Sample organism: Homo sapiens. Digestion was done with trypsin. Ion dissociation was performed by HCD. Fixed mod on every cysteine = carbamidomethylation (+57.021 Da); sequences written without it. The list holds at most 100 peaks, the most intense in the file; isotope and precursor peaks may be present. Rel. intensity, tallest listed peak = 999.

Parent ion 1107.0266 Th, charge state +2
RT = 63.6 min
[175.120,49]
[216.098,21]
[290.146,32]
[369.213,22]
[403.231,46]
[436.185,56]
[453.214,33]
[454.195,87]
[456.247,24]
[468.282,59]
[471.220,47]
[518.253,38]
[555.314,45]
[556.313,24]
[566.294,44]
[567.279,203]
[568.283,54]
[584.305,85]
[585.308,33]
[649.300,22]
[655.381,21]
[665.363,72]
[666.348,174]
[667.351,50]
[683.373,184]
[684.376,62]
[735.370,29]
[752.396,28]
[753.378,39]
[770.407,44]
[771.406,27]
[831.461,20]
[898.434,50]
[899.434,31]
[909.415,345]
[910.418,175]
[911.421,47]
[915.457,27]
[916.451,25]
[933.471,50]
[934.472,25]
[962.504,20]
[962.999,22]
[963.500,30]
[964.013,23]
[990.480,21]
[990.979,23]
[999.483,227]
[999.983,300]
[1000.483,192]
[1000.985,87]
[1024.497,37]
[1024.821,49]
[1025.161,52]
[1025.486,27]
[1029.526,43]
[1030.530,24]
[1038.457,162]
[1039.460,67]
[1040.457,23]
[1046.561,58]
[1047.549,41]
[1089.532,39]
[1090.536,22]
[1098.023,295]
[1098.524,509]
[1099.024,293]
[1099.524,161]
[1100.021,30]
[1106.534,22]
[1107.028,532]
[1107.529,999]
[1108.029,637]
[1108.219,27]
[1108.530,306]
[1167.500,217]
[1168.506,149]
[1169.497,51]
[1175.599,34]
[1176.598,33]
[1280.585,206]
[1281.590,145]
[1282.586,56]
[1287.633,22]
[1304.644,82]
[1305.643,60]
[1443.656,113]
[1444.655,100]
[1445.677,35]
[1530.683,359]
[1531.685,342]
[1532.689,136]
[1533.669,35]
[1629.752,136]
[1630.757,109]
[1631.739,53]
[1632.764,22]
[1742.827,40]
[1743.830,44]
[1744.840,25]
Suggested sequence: QSPSALVSYIEEPYMDIDR
Confidence in the match: 0.99
Modified residues: none
Calculated mass: 2212.0358 Da
Explained intensity: 92%
Bonds covered: 14 of 18
Observed mass: 2212.039 Da
Fragment ions:
* 175.120 = y1
* 216.098 = b2
* 290.146 = y2
* 369.213 = internal PSAL
* 403.231 = y3
* 453.214 = b5-H2O
* 454.195 = b5-NH3
* 468.282 = internal PSALV
* 471.220 = b5
* 518.253 = y4
* 555.314 = internal PSALVS
* 556.313 = a6
* 566.294 = b6-H2O
* 567.279 = b6-NH3
* 568.283 = b6-NH3 M+1
* 584.305 = b6
* 585.308 = b6 M+1
* 649.300 = y5
* 655.381 = a7
* 665.363 = b7-H2O
* 666.348 = b7-NH3
* 667.351 = b7-NH3 M+1
* 683.373 = b7
* 684.376 = b7 M+1
* 752.396 = b8-H2O
* 753.378 = b8-NH3
* 770.407 = b8
* 771.406 = b8 M+1
* 898.434 = y15-H2O++
* 909.415 = y7
* 910.418 = y7 M+1
* 911.421 = y7 M+2
* 915.457 = b9-H2O
* 933.471 = b9
* 934.472 = b9 M+1
* 990.480 = y17-H2O++
* 990.979 = y17-H2O++ M+1
* 999.483 = y17++
* 999.983 = y17++ M+1
* 1000.483 = y17++ M+2
* 1000.985 = y17++ M+3
* 1029.526 = b10-NH3
* 1030.530 = b10-NH3 M+1
* 1038.457 = y8
* 1039.460 = y8 M+1
* 1040.457 = y8 M+2
* 1046.561 = b10
* 1098.023 = precursor-H2O++
* 1098.524 = precursor-NH3++
* 1099.024 = precursor-NH3++ M+1
* 1099.524 = precursor-NH3++ M+2
* 1100.021 = precursor-NH3++ M+3
* 1107.028 = precursor++
* 1107.529 = precursor++ M+1
* 1108.029 = precursor++ M+2
* 1108.530 = precursor++ M+3
* 1167.500 = y9
* 1168.506 = y9 M+1
* 1175.599 = b11
* 1176.598 = b11 M+1
* 1280.585 = y10
* 1281.590 = y10 M+1
* 1282.586 = y10 M+2
* 1304.644 = b12
* 1305.643 = b12 M+1
* 1443.656 = y11
* 1444.655 = y11 M+1
* 1530.683 = y12
* 1531.685 = y12 M+1
* 1532.689 = y12 M+2
* 1629.752 = y13
* 1630.757 = y13 M+1
* 1742.827 = y14
* 1743.830 = y14 M+1
* 1744.840 = y14 M+2